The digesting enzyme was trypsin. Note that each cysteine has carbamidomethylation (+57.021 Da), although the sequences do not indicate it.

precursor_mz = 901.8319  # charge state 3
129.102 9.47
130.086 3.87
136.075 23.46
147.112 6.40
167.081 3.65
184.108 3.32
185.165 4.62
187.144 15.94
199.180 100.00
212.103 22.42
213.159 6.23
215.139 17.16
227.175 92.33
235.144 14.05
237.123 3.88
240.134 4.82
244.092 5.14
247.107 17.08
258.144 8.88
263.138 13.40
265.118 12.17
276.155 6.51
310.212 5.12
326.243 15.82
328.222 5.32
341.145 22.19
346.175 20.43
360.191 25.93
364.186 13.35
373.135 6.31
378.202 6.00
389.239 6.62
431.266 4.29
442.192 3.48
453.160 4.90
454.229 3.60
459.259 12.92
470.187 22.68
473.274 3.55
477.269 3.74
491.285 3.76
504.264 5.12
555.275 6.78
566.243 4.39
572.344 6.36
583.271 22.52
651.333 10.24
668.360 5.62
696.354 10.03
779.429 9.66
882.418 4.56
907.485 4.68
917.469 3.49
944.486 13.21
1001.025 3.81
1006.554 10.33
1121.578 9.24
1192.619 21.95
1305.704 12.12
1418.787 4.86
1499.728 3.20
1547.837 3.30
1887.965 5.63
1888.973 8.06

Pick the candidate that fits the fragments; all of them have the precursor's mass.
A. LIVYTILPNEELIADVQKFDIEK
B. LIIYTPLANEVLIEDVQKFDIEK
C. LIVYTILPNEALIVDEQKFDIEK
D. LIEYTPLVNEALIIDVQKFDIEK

A fits best.

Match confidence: 99%
Fragment assignments: 147.11 y1 | 276.16 y2 | 389.24 y3 | 504.26 y4 | 651.33 y5 | 779.43 y6 | 907.49 y7 | 1006.55 y8 | 1121.58 y9 | 1192.62 y10 | 1305.70 y11 | 1418.79 y12 | 1547.84 y13 | 1887.97 y16 | 944.49 y16++ | 1001.03 y17++ | 227.18 b2 | 326.24 b3 | 129.10 y1-H2O | 130.09 y1-NH3 | 258.14 y2-H2O | 572.34 b5-H2O | 199.18 a2 | 184.11 PN-CO internal | 185.17 IV-CO internal | 187.14 TI-CO internal | 212.10 PN internal | 213.16 IV internal | 215.14 TI internal | 235.14 VY-CO internal | 237.12 YT-CO internal | 244.09 NE internal | 247.11 YT-H2O internal | 263.14 VY internal | 265.12 YT internal | 310.21 TIL-H2O internal | 328.22 TIL internal | 341.15 PNE internal | 346.18 VYT-H2O internal | 360.19 YTI-H2O internal | 364.19 VYT internal | 373.14 NEE internal | 378.20 YTI internal | 454.23 LPNE internal | 470.19 PNEE internal | 477.27 IVYT internal | 491.29 YTIL internal | 583.27 PNEEL internal | 696.35 PNEELI internal | 136.08 Imm-Y | 1888.97 y16 iso1